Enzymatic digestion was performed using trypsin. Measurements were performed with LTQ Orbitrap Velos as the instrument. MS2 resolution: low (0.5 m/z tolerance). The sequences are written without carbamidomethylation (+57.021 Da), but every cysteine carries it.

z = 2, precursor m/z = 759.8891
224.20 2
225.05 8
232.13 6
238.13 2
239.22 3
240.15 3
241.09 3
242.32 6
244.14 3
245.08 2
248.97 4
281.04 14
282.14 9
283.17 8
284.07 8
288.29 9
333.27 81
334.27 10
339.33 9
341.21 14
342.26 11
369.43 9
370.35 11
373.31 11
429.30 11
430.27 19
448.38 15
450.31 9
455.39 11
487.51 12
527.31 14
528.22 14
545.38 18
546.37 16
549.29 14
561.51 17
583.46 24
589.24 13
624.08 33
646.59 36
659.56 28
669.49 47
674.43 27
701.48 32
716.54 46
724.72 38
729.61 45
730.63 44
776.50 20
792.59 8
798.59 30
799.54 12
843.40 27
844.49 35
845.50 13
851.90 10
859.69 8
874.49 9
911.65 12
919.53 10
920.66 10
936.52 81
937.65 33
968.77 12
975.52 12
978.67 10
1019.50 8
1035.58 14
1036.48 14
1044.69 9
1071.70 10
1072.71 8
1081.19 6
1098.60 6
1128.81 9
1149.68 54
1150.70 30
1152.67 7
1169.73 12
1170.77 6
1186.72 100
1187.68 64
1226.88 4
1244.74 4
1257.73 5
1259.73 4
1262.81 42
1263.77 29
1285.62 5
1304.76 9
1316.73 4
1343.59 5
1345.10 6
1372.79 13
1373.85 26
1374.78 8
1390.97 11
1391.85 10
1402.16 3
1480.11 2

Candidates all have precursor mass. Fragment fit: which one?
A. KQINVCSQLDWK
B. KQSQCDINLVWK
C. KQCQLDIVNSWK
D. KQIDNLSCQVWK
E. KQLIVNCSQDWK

A

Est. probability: 99%
Labelled peaks:
b10 1186.72
y2 333.27
y7 936.52
b10 M+1 1187.68
y9 1149.68
y10 1262.81
y7 M+1 937.65
y9 M+1 1150.70
y10 M+1 1263.77
b5 583.46
y6 776.50
y3-H2O 430.27
y4 561.51
y3 448.38
y8 1035.58
b11 1372.79
b10-NH3 1169.73
b3 370.35
y7-NH3 919.53
b9 1071.70
b9 M+1 1072.71
b10-NH3 M+1 1170.77
y10-H2O 1244.74
b2-NH3 240.15
b2-H2O 239.22